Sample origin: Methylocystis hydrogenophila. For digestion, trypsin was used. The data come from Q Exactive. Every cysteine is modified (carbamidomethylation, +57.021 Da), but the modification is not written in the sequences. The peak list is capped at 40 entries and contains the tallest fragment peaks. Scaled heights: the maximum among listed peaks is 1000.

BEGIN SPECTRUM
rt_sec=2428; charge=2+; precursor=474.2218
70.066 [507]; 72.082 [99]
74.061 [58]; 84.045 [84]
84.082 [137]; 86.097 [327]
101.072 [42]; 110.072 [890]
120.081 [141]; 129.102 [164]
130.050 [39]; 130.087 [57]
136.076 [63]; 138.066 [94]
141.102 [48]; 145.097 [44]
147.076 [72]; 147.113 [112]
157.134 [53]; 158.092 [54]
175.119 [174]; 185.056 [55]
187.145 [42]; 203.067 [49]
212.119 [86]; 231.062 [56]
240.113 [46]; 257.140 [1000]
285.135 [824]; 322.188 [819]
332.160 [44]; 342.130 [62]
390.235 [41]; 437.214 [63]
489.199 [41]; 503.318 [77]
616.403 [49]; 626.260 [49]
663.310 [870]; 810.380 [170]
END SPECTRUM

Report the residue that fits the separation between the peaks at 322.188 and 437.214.
They sit 115.026 apart, and that matches aspartate (D) (residue mass 115.027).

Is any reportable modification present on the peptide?
No, none to report.

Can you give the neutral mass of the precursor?
Applying (m/z − 1.00728) × 2 yields 946.429 Da.

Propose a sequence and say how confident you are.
{"HFPEDFR": "98%"}

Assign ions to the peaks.
257.140 (a2) | 110.072 (imm. H) | 663.310 (y5) | 285.135 (b2) | 322.188 (y2) | 70.066 (imm. P) | 175.119 (y1) | 810.380 (y6) | 120.081 (imm. F) | 84.045 (imm. E-H2O) | 437.214 (y3) | 342.130 (internal PED) | 158.092 (y1-NH3) | 626.260 (b5) | 332.160 (y5^2) | 489.199 (internal FPED)

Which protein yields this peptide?
Formate dehydrogenase subunit beta (fdsB, A0A9W6LR70, Methylocystis echinoides), residues 502 to 508; the same sequence is also encoded elsewhere (other genes: 2).

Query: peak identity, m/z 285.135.
The peak at m/z 285.135 comes from b2, that is, the first 2 residues (HF), charge 1+.